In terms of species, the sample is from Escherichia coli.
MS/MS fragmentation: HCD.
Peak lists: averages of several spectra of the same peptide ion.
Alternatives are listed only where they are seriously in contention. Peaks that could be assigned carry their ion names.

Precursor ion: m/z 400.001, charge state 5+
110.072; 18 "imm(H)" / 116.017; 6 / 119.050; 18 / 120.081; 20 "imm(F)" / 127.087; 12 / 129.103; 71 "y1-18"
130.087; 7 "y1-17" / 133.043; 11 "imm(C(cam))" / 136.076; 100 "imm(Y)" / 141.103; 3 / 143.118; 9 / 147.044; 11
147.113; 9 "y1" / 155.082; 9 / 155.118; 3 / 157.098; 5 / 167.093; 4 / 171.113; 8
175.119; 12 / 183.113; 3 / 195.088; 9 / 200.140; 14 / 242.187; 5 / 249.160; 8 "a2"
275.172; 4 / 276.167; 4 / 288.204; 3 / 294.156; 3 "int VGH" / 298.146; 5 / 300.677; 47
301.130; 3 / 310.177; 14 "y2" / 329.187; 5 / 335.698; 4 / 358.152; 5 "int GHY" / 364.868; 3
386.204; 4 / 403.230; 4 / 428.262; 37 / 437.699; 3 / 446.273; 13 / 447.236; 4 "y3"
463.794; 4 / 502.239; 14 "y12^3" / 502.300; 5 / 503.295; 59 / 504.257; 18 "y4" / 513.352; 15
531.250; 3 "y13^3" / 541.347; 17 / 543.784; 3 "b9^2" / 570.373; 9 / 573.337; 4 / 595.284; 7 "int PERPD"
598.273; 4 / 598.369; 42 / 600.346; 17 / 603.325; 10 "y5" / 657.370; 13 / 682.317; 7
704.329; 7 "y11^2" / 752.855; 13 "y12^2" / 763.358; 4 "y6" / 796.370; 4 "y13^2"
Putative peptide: YLKSPERPDFC(+57.02)VGHYK (very high)
Modified residues: carbamidomethylation on C11
Monoisotopic mass: 1994.9673 Da
Explained intensity: 43%